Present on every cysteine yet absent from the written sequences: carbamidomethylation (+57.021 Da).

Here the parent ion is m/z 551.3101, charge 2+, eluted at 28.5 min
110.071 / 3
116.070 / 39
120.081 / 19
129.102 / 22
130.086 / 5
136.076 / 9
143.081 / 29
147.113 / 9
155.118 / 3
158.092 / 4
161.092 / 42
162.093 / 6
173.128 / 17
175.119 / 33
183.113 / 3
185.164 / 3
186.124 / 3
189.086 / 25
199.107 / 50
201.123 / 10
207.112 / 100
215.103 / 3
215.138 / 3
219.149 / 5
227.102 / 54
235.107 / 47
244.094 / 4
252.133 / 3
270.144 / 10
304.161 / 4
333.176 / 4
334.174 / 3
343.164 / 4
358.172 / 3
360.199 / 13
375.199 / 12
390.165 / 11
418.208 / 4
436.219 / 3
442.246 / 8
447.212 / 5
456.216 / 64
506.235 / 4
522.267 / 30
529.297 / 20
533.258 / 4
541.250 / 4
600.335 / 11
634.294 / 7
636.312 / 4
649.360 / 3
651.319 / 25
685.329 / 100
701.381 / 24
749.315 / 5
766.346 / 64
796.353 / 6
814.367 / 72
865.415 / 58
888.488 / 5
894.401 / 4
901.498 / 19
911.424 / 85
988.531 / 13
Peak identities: [(147.113, "y1"), (333.176, "y3"), (529.297, "y5"), (600.335, "y6"), (701.381, "y7"), (901.498, "y9"), (988.531, "y10"), (201.123, "b2"), (129.102, "y1-H2O"), (130.086, "y1-NH3"), (442.246, "y9-H2O++"), (183.113, "b2-H2O"), (270.144, "b3-H2O"), (173.128, "a2")]
Call: LSSLTAPVGEK, 0.90
Error: -1.9 ppm
Bonds covered: 7 of 10
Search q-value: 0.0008

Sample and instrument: Species in the dataset: Homo sapiens and Mus musculus. Experimental condition: strain: C57BL/6; material: cerebellum; genotype: wild type; extract: whole tissue lysate (8 M urea); method: Orbitrap Exploris 480. Enzyme used for proteolysis: trypsin. The peptide ions were fragmented by HCD.